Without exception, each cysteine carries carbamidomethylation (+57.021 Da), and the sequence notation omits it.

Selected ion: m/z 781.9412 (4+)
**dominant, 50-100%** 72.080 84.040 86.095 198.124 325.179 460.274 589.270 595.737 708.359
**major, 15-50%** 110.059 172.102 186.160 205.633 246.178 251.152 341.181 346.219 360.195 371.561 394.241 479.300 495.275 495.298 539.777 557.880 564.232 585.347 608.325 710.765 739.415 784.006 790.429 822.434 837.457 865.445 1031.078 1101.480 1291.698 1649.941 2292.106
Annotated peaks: 246.178 (y2 +VK), 585.347 (y5 +PEI), 1291.698 (y11), 1031.078 (y20++), 739.415 (b15++), 394.241 (b4-H2O), 172.102 (a2), 72.080 (V immonium), 86.095 (L/I immonium)
Putative IDs:
  QAIVDKNPVVASAALVSGIHLLQTNPEIVK (prob. 0.50)
  QAIVDKNPVVASAALVSGIHILQTNPEIVK (prob. 0.10)
  another sequence or form (prob. 0.40)
I/L variants: identical fragment masses.

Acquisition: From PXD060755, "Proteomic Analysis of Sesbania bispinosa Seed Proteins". Sample conditions: organism: Sesbania bispinosa; material: seed; extract: Tris-HCl buffer extract, ammonium sulfate precipitated, SDS-PAGE in-gel tryptic digest. Enzyme: trypsin. Analysis was carried out on 6540 Q-TOF LC/MS.